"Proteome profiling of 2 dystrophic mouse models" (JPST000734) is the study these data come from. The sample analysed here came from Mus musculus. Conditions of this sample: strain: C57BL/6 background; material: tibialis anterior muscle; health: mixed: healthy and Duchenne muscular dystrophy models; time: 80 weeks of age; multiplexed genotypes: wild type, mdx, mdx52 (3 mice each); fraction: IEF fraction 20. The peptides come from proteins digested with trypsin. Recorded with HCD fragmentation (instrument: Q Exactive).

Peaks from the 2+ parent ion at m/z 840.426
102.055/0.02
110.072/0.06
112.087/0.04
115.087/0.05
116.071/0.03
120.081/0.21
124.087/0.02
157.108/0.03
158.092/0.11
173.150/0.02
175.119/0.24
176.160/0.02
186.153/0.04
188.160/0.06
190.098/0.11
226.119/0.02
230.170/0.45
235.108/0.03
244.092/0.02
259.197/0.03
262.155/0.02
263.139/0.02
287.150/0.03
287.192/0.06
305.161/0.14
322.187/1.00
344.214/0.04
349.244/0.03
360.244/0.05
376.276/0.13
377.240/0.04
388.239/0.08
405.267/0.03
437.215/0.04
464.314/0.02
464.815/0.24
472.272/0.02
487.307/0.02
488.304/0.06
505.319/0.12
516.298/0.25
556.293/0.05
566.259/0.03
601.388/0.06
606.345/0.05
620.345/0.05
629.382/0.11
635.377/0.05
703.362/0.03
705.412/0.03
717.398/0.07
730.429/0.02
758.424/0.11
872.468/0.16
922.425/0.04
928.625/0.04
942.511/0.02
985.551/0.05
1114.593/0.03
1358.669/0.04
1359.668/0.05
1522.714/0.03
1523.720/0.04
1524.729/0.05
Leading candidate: (tmt)-GTQIENIEEDFR [99%]
Chemical formula: C69[13C]4H115N18[15N]O26; Calculated mass: 1678.8365 Da; Intensity explained: 67%; Bonds covered: 11 of 11; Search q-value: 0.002; Neutral mass: 1678.837 Da
Peak identities: imm. E at 102.055 | imm. R-NH3 at 112.087 | imm. F at 120.081 | y1-H2O at 157.108 | y1-NH3 at 158.092 | y1 at 175.119 | intact tag at 230.170 | EN internal at 244.092 | a1 at 259.197 | b1 at 287.192 | y2-NH3 at 305.161 | y2 at 322.187 | a2 at 360.244 | b2 at 388.239 | y3 at 437.215 | a3 at 488.304 | b3 at 516.298 | y4 at 566.259 | a4 at 601.388 | b4 at 629.382 | a5 at 730.429 | b5 at 758.424 | b6 at 872.468 | y7 at 922.425 | b7 at 985.551 | b8 at 1114.593 | b10 at 1358.669 | b10 isotope at 1359.668